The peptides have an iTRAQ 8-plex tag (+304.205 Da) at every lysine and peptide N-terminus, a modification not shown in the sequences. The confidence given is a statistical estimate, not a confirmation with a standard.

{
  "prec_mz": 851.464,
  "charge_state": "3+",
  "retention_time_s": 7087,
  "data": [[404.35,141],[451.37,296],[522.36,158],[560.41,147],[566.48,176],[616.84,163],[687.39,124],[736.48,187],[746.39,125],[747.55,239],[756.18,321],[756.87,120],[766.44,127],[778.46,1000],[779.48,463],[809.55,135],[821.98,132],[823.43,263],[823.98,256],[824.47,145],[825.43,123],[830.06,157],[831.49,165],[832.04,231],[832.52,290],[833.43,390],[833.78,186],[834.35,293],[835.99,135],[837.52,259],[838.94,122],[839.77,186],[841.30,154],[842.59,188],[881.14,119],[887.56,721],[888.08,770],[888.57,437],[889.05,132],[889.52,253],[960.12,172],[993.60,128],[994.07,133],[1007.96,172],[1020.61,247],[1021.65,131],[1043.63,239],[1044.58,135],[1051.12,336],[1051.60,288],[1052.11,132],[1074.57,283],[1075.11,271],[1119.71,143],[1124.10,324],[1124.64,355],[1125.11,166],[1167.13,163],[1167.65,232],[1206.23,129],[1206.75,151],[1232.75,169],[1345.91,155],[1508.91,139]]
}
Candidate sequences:
  VTEGLTDVILYHQPDDK selected as M+1, probable
Molecular formula: C100[13C]14H183N27[15N]2O36
Measured neutral mass: 2551.370 Da (M+1 peak)
Marked peaks:
| m/z | ion |
|---|---|
| 451.37 | y1+ |
| 566.48 | y2+ |
| 778.46 | y4+ |
| 1043.63 | y6+ |
| 522.36 | y6++ |
| 1206.75 | y7+ |
| 766.44 | y10++ |
| 1074.57 | y16++ |
| 404.35 | b1+ |
| 1020.61 | b7+ |
| 1119.71 | b8+ |
| 560.41 | b8++ |
| 1232.75 | b9+ |
| 616.84 | b9++ |
| 1345.91 | b10+ |
| 1508.91 | b11+ |
| 823.43 | b12++ |
| 887.56 | b13++ |
| 993.60 | b15++ |
| 1051.12 | b16++ |
| 779.48 | y4+ isotope |
| 1021.65 | b7+ isotope |
| 1044.58 | y6+ isotope |

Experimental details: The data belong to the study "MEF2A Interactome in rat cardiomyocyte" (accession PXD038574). Sample species: Rattus norvegicus. The sample: strain: Sprague Dawley; material: primary neonatal cardiomyocytes; treatment: anti-Flag immunoprecipitation; medium: DMEM/F12 with 10% fetal bovine serum; mixed conditions: 3 Flag-MEF2A transfected and 3 non-transfected control IPs. The peptides result from digestion with trypsin. The instrument in this experiment was Orbitrap Fusion; ions were fragmented by CID. Low-resolution MS/MS; allow 0.5 m/z on fragment masses.